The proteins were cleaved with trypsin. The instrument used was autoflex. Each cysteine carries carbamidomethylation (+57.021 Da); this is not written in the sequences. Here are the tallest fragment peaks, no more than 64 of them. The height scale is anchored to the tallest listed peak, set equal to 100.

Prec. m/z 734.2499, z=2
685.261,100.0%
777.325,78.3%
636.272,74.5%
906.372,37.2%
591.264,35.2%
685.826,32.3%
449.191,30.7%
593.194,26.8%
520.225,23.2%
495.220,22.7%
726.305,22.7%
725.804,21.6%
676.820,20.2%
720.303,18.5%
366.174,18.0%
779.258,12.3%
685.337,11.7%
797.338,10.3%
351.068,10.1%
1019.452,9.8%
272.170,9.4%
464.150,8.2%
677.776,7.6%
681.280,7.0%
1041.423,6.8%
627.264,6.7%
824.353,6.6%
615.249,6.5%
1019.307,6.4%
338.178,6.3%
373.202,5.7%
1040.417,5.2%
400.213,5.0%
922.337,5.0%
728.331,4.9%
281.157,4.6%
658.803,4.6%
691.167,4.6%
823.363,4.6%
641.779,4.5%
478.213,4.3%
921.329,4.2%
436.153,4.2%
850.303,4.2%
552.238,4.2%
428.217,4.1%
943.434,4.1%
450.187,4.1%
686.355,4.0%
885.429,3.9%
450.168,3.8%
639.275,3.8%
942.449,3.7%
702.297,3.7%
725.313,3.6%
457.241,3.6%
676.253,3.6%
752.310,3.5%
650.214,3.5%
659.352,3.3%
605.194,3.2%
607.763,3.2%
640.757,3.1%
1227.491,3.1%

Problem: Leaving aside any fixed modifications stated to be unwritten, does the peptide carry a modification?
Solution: Yes, it is modified: phosphorylation on S2 and phosphorylation on S4.

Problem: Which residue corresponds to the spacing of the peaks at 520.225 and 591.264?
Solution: Spacing 71.039 -> alanine (A), residue mass 71.037.

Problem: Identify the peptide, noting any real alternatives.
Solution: GS(+79.97)GS(+79.97)LEGEAAGCGR - firm

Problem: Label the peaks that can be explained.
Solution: 351.068 b4-H3PO4, 449.191 y4, 464.150 b5-H3PO4, 520.225 y5, 591.264 y6, 593.194 b6-H3PO4, 650.214 b7-H3PO4, 685.261 prec-H3PO4 2+, 691.167 b6, 702.297 y7-H2O, 720.303 y7, 777.325 y8, 779.258 b8-H3PO4, 850.303 b9-H3PO4, 906.372 y9, 921.329 b10-H3PO4, 922.337 b10-H3PO4 isotope, 1019.307 b10, 1019.452 y10

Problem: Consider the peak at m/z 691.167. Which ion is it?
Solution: m/z 691.167 = b6; the first 6 residues (GSGSLE), charge 1+.

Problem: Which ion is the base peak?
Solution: The ion prec-H3PO4 2+ accounts for m/z 685.261: the whole peptide after loss of phosphoric acid.

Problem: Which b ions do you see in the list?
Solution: b6 and b10.